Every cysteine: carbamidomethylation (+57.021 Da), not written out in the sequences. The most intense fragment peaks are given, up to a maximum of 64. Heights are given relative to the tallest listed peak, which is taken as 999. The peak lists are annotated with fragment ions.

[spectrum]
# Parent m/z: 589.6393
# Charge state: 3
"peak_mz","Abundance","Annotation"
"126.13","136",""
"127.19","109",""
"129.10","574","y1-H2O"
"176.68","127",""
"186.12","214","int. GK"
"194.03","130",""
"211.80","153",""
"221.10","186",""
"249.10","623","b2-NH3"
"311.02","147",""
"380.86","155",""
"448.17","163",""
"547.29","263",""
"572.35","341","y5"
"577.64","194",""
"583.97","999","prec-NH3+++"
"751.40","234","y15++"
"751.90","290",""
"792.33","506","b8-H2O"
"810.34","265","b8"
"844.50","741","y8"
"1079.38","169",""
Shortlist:
1) QHTEEAGGLSGKPLTNK (strong)
Modified residues: none
Elemental formula: C74H123N23O27
Theoretical neutral mass: 1765.8959 Da
Precursor error: +0.1 ppm
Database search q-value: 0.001
Source protein: Dihydroorotate dehydrogenase (quinone), mitochondrial (LOC113497949, A0A7E5VZR1)
Position in protein: 293-309
Protein's organism: Trichoplusia ni
Residues whose order the peaks leave open: Q1-H2, T3-G8, S10-K12, P13-K17

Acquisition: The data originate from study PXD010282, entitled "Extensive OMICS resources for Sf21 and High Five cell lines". Organisms in this study: Spodoptera frugiperda and Trichoplusia ni. The sample: strain: High Five; material: cells; extract: tryptic peptides, high pH reversed-phase prefractionated; method: MaxQuant Andromeda peak list, HCD FTMS. For digestion, trypsin was used. The software merged each recognised isotope cluster into one peak at charge 1.